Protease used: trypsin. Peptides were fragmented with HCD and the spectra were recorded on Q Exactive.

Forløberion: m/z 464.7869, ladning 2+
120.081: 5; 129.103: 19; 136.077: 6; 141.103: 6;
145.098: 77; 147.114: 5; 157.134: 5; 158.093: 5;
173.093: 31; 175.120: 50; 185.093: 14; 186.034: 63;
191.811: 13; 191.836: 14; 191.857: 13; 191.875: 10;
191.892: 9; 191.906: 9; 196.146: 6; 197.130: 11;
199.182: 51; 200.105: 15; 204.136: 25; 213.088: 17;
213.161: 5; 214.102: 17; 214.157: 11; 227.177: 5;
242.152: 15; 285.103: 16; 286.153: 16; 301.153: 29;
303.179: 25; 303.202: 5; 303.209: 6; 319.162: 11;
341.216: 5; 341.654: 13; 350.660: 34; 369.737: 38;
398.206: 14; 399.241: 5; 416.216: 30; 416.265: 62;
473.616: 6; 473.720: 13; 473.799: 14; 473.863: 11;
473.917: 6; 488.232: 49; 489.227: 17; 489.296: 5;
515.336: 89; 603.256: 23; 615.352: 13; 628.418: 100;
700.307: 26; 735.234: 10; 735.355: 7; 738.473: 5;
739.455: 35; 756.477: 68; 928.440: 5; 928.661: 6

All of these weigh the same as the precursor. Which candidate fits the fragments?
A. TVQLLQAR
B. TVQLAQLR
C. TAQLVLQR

Answer: C
Ion matches (b and y): 1 for A, 2 for B and 8 for C.

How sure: 99%
Ion assignments:
175.12: y1
303.18: y2
416.27: y3
515.34: y4
628.42: y5
756.48: y6
173.09: b2
301.15: b3
158.09: y1-NH3
286.15: y2-NH3
399.24: y3-NH3
739.46: y6-NH3
145.10: a2
200.11: internal AQ
213.16: internal LV
214.16: internal QL-CO
242.15: internal QL